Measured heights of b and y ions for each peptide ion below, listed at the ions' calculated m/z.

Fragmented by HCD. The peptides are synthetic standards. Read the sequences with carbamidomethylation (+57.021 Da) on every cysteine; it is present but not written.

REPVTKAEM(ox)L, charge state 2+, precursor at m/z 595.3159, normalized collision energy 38
132.10: 9% <y1+>
279.14: 44% <y2+>
286.15: 52% <b2+>
391.73: 50% <b7++>
408.18: 4% <y3+>
456.25: 48% <b8++>
482.27: 57% <b4+>
529.77: 11% <b9++>
583.32: 80% <b5+>
607.31: 6% <y5+>
711.41: 100% <b6+>
782.45: 52% <b7+>
904.48: 6% <y8+>
911.49: 63% <b8+>

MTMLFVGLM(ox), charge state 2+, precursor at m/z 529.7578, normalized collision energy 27
166.05: 100% <y1+>
233.10: 12% <b2+>
279.14: 15% <y2+>
336.16: 33% <y3+>
364.14: 10% <b3+>
435.23: 23% <y4+>
477.22: 8% <b4+>
582.30: 12% <y5+>
624.29: 7% <b5+>
695.38: 5% <y6+>
723.36: 3% <b6+>
780.38: 6% <b7+>
826.42: 3% <y7+>
927.47: 2% <y8+>

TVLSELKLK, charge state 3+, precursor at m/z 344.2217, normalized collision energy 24
147.11: 6% <y1+>
201.12: 42% <b2+>
251.19: 5% <y4++>
260.20: 6% <y2+>
359.23: 21% <y6++>
388.29: 9% <y3+>
415.77: 95% <y7++>
465.31: 12% <y8++>
501.38: 15% <y4+>
630.42: 38% <y5+>
717.45: 100% <y6+>
830.53: 5% <y7+>

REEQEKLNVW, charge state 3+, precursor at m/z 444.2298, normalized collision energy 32
205.10: 89% <y1+>
286.15: 12% <b2+>
304.17: 4% <y2+>
400.70: 4% <b6++>
415.19: 24% <b3+>
457.24: 22% <b7++>
514.26: 46% <b8++>
543.25: 29% <b4+>
563.80: 14% <b9++>
672.29: 100% <b5+>
800.39: 31% <b6+>
913.47: 7% <b7+>

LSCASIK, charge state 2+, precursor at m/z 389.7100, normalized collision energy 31
147.11: 19% <y1+>
201.12: 13% <b2+>
260.20: 15% <y2+>
289.65: 3% <y5++>
333.17: 1% <y6++>
347.23: 24% <y3+>
418.27: 22% <y4+>
432.19: 1% <b4+>
519.22: 2% <b5+>
578.30: 38% <y5+>
665.33: 100% <y6+>

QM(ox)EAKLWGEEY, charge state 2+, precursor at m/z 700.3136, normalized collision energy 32
182.08: 100% <y1+>
276.10: 13% <b2+>
311.12: 20% <y2+>
405.14: 3% <b3+>
476.18: 10% <b4+>
497.19: 6% <y4+>
604.28: 6% <b5+>
609.78: 12% <b10++>
683.27: 19% <y5+>
717.36: 10% <b6+>
903.44: 7% <b7+>
924.45: 16% <y7+>
995.48: 13% <y8+>
1089.50: 4% <b9+>
1124.53: 22% <y9+>

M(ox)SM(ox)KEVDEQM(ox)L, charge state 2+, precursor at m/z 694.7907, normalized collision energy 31
235.07: 15% <b2+>
279.14: 100% <y2+>
382.11: 12% <b3+>
407.20: 15% <y3+>
427.18: 10% <b7++>
491.70: 35% <b8++>
510.21: 8% <b4+>
555.73: 70% <b9++>
629.24: 39% <b10++>
639.25: 19% <b5+>
738.32: 42% <b6+>
853.34: 32% <b7+>
982.39: 26% <b8+>
1110.44: 32% <b9+>

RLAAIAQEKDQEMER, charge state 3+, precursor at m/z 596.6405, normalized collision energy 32
175.12: 26% <y1+>
263.18: 3% <b5++>
298.70: 12% <b6++>
304.16: 4% <y2+>
341.23: 2% <b3+>
412.27: 33% <b4+>
435.20: 19% <y3+>
468.22: 28% <y7++>
525.35: 70% <b5+>
532.74: 5% <y8++>
548.81: 30% <b10++>
564.24: 18% <y4+>
596.39: 58% <b6+>
596.77: 21% <y9++>
612.84: 5% <b11++>
632.29: 9% <y10++>
677.36: 5% <b12++>
688.83: 2% <y11++>
692.30: 46% <y5+>
724.45: 44% <b7+>
759.86: 3% <y13++>
807.33: 100% <y6+>
816.41: 6% <y14++>
853.49: 48% <b8+>
935.43: 36% <y7+>
981.58: 3% <b9+>
1064.47: 24% <y8+>
1192.53: 5% <y9+>
1263.56: 3% <y10+>

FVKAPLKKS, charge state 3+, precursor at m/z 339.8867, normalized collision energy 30
106.05: 13% <y1+>
234.14: 53% <y2+>
247.14: 11% <b2+>
272.17: 3% <b5++>
286.69: 42% <y5++>
322.21: 8% <y6++>
362.24: 61% <y3+>
375.24: 10% <b3+>
386.26: 59% <y7++>
435.79: 26% <y8++>
446.28: 46% <b4+>
475.32: 19% <y4+>
543.33: 6% <b5+>
572.38: 100% <y5+>
643.41: 78% <y6+>
771.51: 10% <y7+>

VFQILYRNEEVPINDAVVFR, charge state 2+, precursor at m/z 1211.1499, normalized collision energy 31
175.12: 24% <y1+>
247.14: 5% <b2+>
322.19: 5% <y2+>
375.20: 20% <b3+>
421.26: 4% <y3+>
488.29: 11% <b4+>
520.32: 4% <y4+>
591.36: 100% <y5+>
601.37: 7% <b5+>
706.39: 6% <y6+>
744.90: 3% <b12++>
764.43: 4% <b6+>
820.43: 6% <y7+>
910.97: 3% <y15++>
920.54: 7% <b7+>
1024.05: 3% <y17++>
1030.57: 39% <y9+>
1129.64: 20% <y10+>
1163.62: 17% <b9+>
1258.68: 16% <y11+>
1292.66: 21% <b10+>
1391.73: 31% <b11+>
1501.76: 11% <y13+>
1830.94: 33% <b15+>